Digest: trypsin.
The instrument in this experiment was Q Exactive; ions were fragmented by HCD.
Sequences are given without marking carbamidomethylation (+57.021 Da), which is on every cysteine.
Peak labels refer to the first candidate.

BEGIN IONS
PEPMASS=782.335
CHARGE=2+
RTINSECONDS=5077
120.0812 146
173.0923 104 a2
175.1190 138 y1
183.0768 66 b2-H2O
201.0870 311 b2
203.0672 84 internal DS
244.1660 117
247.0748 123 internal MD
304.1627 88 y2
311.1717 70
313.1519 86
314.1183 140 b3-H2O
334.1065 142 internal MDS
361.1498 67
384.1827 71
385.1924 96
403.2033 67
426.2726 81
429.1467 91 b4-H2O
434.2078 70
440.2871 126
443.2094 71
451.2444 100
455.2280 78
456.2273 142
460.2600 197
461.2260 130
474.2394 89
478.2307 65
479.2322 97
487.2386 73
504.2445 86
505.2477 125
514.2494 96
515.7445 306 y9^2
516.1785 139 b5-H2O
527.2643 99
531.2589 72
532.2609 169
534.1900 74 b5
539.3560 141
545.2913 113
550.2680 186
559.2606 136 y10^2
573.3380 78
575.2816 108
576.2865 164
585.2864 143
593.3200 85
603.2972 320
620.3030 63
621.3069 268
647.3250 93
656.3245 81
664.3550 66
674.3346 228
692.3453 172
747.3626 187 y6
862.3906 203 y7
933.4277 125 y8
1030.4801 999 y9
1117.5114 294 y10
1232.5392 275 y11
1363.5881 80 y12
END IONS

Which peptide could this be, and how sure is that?
EAMDSPADSDQIER 0.99

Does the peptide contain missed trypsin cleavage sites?
No.